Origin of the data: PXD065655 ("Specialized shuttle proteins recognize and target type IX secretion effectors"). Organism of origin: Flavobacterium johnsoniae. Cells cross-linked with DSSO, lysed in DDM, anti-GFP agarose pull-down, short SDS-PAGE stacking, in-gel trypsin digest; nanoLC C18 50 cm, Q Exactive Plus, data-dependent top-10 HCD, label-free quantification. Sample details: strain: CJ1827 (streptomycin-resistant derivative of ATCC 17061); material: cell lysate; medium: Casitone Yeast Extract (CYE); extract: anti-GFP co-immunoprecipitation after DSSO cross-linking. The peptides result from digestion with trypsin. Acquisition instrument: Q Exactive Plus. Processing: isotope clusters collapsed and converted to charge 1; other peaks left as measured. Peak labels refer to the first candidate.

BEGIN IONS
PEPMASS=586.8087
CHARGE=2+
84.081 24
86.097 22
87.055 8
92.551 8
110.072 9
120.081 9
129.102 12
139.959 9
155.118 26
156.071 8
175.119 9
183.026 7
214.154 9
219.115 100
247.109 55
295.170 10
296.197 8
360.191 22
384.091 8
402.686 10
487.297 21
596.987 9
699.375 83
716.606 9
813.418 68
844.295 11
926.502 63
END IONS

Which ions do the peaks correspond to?
m/z 175.12: y1 +R
m/z 487.30: y4 +VNV
m/z 699.38: y6 +PD
m/z 813.42: y7 +N
m/z 926.50: y8 +L
m/z 247.11: b2 +M(+15.99)V
m/z 360.19: b3 +L
m/z 296.20: b3-CH4SO
m/z 219.12: a2
m/z 86.10: Imm-L/I
m/z 87.06: Imm-N

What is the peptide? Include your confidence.
- M(+15.99)VLNPDVNVR (99%)